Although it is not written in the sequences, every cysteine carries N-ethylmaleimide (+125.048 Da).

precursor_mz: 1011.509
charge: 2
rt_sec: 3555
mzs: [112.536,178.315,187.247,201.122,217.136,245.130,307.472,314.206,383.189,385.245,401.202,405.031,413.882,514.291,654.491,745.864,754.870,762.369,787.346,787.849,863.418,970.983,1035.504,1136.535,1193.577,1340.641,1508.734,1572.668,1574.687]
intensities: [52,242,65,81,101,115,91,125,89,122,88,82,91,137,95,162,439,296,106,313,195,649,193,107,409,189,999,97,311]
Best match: SLIAEPAFGTTATPQSSTSR - confident, 99%
Backbone bonds with an ion: 10 of 19 | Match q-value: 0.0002
Fragment ions: 201.122 -> b2, 314.206 -> b3, 385.245 -> b4, 514.291 -> b5, 745.864 -> y15-H2O^2+, 754.870 -> y15^2+, 762.369 -> y7, 863.418 -> y8, 1035.504 -> y10, 1136.535 -> y11, 1193.577 -> y12, 1340.641 -> y13, 1508.734 -> y15

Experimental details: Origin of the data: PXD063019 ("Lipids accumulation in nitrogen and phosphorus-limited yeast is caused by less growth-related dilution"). Species in the dataset: Yarrowia lipolytica and Rhodotorula toruloides. Recorded for this sample: strain: IFO0880; material: cells; method: label-free data-dependent acquisition, Orbitrap Fusion Lumos. Digestion protease: trypsin. Peptides were fragmented with HCD.